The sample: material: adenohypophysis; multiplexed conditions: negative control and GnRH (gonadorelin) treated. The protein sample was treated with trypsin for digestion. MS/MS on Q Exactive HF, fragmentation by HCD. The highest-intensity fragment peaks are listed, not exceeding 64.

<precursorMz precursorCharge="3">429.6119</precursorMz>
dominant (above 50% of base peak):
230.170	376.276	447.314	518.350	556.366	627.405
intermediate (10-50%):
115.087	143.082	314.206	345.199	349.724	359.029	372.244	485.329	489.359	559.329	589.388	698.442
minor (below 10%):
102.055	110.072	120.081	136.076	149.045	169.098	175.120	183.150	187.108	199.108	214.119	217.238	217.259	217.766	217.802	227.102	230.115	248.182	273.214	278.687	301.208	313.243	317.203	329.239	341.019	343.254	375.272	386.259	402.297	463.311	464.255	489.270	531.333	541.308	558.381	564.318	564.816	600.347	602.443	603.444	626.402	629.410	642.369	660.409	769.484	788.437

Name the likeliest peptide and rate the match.
(+229.16)-AAIAAAAAAK(+229.16) (near certain, 99%)

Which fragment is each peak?
- 447.314: y2
- 627.405: b5
- 376.276: y1
- 556.366: b4
- 518.350: y3
- 230.170: whole tag
- 698.442: b6
- 485.329: b3
- 115.087: int. AA-CO
- 589.388: y4
- 143.082: int. AA
- 372.244: b2
- 769.484: b7
- 301.208: b1
- 214.119: int. AAA
- 273.214: a1

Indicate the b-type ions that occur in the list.
b1, b2, b3, b4, b5, b6 and b7.

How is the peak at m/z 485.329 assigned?
The signal at m/z 485.329 corresponds to b3, namely the first 3 residues (AAI), charge 1+.

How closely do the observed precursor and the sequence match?
We calculate m/z 429.6114, so the error is +1.2 ppm.

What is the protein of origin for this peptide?
Large ribosomal subunit protein eL14 (Rpl14, Q63507), residues 148 to 157; it is shared, with other genes numbering 1.